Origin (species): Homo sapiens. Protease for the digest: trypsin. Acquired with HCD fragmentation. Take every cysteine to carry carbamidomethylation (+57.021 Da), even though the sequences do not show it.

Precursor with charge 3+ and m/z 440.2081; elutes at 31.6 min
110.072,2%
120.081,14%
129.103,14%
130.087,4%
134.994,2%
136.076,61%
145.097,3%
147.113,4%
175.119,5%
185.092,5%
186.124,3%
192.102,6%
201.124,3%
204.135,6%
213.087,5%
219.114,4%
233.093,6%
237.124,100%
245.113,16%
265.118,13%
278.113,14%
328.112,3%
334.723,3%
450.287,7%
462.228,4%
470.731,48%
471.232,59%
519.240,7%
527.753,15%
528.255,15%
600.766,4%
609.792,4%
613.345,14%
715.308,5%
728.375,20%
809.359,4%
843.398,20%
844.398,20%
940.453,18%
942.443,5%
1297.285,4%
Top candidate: TYNPDDYFRK 0.99
Mass error: +2.7 ppm; Explained intensity: 74%; Bonds covered: 7 of 9; Source protein: Synaptotagmin-17 (SYT17, Q9BSW7); Location: 147-156; Protein's organism: Homo sapiens; Stretches of unproven order: T1-Y2, F8-R9
Fragment assignments:
120.081  imm F
129.103  y1-H2O
130.087  y1-NH3
136.076  imm Y
147.113  y1
185.092  int PD-CO
213.087  int PD
237.124  a2
265.118  b2
278.113  int YN
328.112  int PDD
450.287  y3
470.731  y7^2
519.240  y8-NH3^2
527.753  y8^2
528.255  y8^2 iso1
600.766  y9-NH3^2
613.345  y4
728.375  y5
843.398  y6
844.398  y6 iso1
940.453  y7